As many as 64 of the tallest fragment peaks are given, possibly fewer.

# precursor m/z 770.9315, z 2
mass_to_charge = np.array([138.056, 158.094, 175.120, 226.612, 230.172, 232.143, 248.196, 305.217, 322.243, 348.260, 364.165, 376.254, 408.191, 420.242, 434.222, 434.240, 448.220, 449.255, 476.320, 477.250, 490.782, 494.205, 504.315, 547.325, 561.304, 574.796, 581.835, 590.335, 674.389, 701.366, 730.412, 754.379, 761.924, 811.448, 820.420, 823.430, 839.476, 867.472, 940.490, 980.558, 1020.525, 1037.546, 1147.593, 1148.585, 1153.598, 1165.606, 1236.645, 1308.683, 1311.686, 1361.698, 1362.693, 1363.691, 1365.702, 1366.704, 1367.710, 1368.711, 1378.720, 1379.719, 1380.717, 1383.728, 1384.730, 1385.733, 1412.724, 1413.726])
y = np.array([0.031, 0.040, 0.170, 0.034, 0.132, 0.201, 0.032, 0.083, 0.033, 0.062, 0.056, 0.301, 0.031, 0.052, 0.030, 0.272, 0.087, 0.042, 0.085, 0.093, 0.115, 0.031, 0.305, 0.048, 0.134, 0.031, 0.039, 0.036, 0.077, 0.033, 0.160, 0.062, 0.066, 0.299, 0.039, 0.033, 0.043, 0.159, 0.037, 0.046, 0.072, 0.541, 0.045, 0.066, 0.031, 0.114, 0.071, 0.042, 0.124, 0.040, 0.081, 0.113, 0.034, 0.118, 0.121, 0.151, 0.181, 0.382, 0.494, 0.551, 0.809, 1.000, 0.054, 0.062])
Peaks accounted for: 175.120: y1, 232.143: y2, 448.220: y4, 561.304: y5, 674.389: y6, 811.448: y7, 940.490: y8, 1037.546: y9, 1165.606: y10, 376.254: b1, 504.315: b2, 730.412: b4, 867.472: b5, 434.240: b5(2+), 980.558: b6, 490.782: b6(2+), 547.325: b7(2+), 158.094: y1-17, 1020.525: y9-17, 1147.593: y10-18, 1148.585: y10-17, 574.796: y10-17(2+), 581.835: b8-18(2+), 348.260: a1, 476.320: a2, 839.476: a5, 761.924: precursor-18(2+), 364.165: PEH internal, 477.250: PEHI internal, 590.335: PEHII internal, 305.217: whole tag
Call: (+304.21)-AQPEHIISEGR [firm, 99%]
Mods: a TMTpro tag on the N-terminus | Precursor mass error: +10.0 ppm | Explained intensity: 43% | Organism: Mus musculus | Precursor neutral mass: 1539.848 Da | Order not shown by the fragments: S8-E9

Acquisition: The specimen is from Mus musculus. Sample details: run type: fraction series; material: neocortex; fraction: basic pH fraction 42. Cleaved with trypsin. The spectra come from Orbitrap Exploris 480, and fragmentation was by HCD.